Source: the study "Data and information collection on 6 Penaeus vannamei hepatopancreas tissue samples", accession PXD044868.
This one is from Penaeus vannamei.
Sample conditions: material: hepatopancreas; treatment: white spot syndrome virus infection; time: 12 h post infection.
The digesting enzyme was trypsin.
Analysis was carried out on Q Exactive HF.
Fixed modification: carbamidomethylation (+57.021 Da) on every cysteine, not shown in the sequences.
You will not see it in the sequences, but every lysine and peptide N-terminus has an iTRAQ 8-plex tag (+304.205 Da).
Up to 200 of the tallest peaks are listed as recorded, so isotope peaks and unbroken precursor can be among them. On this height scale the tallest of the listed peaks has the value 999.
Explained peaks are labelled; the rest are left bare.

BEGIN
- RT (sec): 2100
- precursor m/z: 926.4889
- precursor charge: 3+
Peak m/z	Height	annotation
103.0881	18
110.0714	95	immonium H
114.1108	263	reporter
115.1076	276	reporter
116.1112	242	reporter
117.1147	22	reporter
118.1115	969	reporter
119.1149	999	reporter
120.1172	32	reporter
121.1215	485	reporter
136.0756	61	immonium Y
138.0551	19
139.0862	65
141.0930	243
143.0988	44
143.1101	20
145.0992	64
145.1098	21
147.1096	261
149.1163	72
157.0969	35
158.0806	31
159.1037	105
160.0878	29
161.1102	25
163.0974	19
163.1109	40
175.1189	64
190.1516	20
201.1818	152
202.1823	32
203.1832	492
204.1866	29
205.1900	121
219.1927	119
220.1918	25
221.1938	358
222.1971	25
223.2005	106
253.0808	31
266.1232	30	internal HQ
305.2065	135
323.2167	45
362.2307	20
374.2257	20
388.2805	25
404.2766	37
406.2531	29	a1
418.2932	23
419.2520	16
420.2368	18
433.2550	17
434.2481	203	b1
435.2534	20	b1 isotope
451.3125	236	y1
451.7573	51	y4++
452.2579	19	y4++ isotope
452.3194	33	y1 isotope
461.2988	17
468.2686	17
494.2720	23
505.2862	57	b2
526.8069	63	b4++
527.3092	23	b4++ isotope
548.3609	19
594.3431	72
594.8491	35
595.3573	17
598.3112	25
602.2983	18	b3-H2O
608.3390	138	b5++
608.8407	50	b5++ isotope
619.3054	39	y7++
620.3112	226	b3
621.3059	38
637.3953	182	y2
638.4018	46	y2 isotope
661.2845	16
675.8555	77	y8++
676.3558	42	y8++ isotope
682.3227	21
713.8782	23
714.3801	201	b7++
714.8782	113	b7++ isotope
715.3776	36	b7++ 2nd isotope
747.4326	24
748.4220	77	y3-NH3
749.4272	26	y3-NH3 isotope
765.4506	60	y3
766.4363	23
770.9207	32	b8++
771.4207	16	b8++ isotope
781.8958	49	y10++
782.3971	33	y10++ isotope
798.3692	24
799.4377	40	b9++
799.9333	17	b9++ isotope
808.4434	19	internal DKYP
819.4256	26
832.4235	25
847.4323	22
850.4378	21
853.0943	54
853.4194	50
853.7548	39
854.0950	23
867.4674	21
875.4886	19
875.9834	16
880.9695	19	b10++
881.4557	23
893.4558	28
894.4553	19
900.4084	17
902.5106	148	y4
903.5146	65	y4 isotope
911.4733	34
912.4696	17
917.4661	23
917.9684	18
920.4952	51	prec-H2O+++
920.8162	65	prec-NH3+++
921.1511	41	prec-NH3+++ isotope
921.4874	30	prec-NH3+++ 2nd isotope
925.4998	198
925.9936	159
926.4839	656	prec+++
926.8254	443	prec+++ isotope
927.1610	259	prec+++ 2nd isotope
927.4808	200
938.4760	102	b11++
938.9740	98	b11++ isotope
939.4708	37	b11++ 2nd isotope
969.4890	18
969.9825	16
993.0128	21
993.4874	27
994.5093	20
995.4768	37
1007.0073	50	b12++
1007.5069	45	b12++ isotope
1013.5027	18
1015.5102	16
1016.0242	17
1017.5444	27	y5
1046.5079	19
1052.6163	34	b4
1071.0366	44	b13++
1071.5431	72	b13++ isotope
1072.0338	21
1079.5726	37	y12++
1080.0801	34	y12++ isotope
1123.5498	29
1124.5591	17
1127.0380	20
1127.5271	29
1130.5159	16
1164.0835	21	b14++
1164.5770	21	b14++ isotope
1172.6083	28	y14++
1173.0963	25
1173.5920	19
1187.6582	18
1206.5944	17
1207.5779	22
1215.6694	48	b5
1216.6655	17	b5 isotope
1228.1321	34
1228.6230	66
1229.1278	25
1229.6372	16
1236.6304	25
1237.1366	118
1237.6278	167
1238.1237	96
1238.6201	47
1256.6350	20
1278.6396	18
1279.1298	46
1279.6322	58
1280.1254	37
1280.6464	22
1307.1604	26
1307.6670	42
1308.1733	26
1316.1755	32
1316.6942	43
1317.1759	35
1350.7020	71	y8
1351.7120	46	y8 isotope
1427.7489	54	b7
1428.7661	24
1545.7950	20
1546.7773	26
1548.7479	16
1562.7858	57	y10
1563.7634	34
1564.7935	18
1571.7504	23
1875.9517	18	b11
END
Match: EADKYPDLGYDHQWK
Confidence in the match: secure
PTMs: only the fixed ones | Intensity explained: 58% | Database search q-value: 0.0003 | Protein: Putative peroxisomal N(1)-acetyl-spermine/spermidine oxidase-like isoform X1 (C7M84_021663, A0A423U8D3) | Protein positions: 211-225 | Taxon: Penaeus vannamei | Residues whose order the peaks leave open: P6-D7